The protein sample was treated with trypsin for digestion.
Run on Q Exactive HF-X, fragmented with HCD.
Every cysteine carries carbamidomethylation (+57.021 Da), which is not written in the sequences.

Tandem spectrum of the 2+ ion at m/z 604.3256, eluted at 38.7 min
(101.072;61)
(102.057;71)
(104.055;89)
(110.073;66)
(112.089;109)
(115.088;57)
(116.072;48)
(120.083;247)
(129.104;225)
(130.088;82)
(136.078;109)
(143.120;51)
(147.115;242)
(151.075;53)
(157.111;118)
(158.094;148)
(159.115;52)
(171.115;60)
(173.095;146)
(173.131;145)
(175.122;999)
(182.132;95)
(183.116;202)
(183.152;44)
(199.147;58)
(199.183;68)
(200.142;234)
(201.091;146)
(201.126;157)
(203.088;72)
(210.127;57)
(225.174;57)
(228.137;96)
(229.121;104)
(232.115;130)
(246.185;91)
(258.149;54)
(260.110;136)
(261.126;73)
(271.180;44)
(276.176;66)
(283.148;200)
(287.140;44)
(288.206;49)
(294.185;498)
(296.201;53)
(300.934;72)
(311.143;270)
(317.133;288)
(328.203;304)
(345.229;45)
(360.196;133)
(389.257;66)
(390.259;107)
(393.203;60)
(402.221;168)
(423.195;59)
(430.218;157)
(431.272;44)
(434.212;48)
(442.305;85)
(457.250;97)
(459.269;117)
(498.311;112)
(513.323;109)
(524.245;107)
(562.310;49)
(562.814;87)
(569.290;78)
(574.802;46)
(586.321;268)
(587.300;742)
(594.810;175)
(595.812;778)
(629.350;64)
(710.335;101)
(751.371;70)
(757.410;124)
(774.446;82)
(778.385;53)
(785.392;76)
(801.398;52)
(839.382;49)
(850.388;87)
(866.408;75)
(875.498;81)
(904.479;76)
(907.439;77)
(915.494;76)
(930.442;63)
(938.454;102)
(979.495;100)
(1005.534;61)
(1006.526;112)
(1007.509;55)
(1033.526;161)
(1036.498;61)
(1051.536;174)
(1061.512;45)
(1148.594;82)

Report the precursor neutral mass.
(m/z − 1.00728) × 2 = 1206.637 Da.

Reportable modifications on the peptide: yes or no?
No, none.

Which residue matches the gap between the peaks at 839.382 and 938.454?
The separation is 99.072, consistent with valine (V) at residue mass 99.068.

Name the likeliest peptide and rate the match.
RLVEMQFER
Chance of being right: 0.99
Close rivals: n/a

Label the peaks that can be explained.
101.072 immonium Q
102.057 immonium E
104.055 immonium M
112.089 immonium R-NH3
120.083 immonium F
157.111 y1-H2O+
158.094 y1-NH3+
175.122 y1+
287.140 y2-NH3+
434.212 y3-NH3+
498.311 b4+
595.812 parent-NH3++
629.350 b5+
710.335 y5+
757.410 b6+
839.382 y6+
904.479 b7+
938.454 y7+
1005.534 a8+
1033.526 b8+
1051.536 y8+

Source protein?
UvrABC system protein B (uvrB, A0A2R8A0T5, Carnobacterium divergens), residues 176 to 184; it is shared, with other genes numbering 1.

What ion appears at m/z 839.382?
Ion: y6+. m/z: 839.382. Corresponds to the last 6 residues (EMQFER), charge 1+.

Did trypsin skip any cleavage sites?
Missed after R1; count 1.

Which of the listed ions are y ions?
y1, y5, y6, y7 and y8.